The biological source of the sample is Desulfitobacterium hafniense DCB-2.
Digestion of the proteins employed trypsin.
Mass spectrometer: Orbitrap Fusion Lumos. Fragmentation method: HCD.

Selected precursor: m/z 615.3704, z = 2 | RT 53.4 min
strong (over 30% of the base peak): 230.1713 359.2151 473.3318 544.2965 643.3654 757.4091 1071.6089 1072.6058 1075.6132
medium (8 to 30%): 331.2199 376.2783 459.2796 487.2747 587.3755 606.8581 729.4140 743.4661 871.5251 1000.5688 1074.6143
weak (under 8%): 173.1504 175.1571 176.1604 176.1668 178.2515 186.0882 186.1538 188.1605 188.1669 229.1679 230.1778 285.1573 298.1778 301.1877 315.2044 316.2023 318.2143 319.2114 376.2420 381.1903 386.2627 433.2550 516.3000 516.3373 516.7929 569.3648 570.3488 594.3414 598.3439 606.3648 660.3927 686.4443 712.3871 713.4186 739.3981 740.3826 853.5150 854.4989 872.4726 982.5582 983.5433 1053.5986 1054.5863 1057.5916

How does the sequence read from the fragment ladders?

The neutral mass of the precursor (m/z 615.3704, 2+) is 1228.726 Da.

y series, C-terminal end first, starting from the mass of water plus a proton (19.018):
y1 376.2783: +357.2605 = K(+229.16)
y2 473.3318: +97.0535 = P
y3 587.3755: +114.0437 = N
y4 686.4443: +99.0688 = V
y5 743.4661: +57.0218 = G
y6 871.5251: +128.0590 = Q
Difference between MH+ and the last y ion: 358.21 = E with the terminal +229.16

Here is the b series, read from the N-terminus and starting from a proton (1.007):
b1 359.2151: +358.2078 = E with the terminal +229.16
b2 487.2747: +128.0596 = Q
b3 544.2965: +57.0218 = G
b4 643.3654: +99.0689 = V
b5 757.4091: +114.0437 = N
Final b -> MH+ less water: 454.31 = a gap that may be K(+229.16) + P (this step gives no order)

With a calculated mass of 1228.718 Da, [TMT6plex]-EQGVNPK[TMT6plex] is the matched peptide.

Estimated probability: 99%
Peak assignments:
186.0882	int QG
230.1713	intact tag
285.1573	int QGV
331.2199	a(1)
359.2151	b(1)
376.2783	y(1)
459.2796	a(2)
473.3318	y(2)
487.2747	b(2)
516.3000	a(3)
544.2965	b(3)
569.3648	y(3)-H2O
570.3488	y(3)-NH3
587.3755	y(3)
606.3648	prec-H2O++
606.8581	prec-NH3++
643.3654	b(4)
686.4443	y(4)
729.4140	a(5)
739.3981	b(5)-H2O
740.3826	b(5)-NH3
743.4661	y(5)
757.4091	b(5)
854.4989	y(6)-NH3
871.5251	y(6)